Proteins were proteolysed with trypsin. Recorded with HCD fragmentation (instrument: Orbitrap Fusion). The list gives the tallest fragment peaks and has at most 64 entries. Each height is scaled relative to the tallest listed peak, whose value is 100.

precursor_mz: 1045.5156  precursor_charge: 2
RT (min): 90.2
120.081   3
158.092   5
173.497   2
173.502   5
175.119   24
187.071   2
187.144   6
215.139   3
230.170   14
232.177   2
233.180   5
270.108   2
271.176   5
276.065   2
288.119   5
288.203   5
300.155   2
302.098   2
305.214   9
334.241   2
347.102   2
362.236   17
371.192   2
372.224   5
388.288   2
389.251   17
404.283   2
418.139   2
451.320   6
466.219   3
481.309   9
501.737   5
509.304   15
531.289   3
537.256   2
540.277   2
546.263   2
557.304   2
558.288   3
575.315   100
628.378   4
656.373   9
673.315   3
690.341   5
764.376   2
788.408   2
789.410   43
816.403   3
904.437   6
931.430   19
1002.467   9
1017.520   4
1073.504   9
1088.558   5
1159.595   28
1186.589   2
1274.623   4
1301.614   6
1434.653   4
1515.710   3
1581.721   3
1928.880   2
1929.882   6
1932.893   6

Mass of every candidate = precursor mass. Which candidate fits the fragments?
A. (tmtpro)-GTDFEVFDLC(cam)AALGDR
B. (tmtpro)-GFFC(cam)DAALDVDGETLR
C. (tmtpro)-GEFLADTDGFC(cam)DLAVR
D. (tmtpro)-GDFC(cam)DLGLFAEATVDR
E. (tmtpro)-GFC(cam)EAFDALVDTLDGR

B.

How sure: 0.99
Annotation:
* 120.081 = imm. F
* 158.092 = y1-NH3
* 175.119 = y1
* 187.071 = internal DA
* 187.144 = internal TL-CO
* 215.139 = internal TL
* 270.108 = internal GET-H2O
* 271.176 = y2-NH3
* 276.065 = internal C(cam)D
* 288.119 = internal GET
* 288.203 = y2
* 300.155 = internal ALD
* 302.098 = internal DGE
* 305.214 = tag ion
* 334.241 = a1
* 347.102 = internal C(cam)DA
* 362.236 = b1
* 371.192 = internal DAAL
* 372.224 = y3-NH3
* 389.251 = y3
* 418.139 = internal C(cam)DAA
* 481.309 = a2
* 509.304 = b2
* 557.304 = y5-H2O
* 558.288 = y5-NH3
* 575.315 = y5
* 628.378 = a3
* 656.373 = b3
* 673.315 = y6-NH3
* 690.341 = y6
* 788.408 = a4
* 789.410 = y7
* 816.403 = b4
* 904.437 = y8
* 931.430 = b5
* 1002.467 = b6
* 1017.520 = y9
* 1073.504 = b7
* 1088.558 = y10
* 1159.595 = y11
* 1186.589 = b8
* 1274.623 = y12
* 1301.614 = b9
* 1434.653 = y13
* 1515.710 = b11
* 1581.721 = y14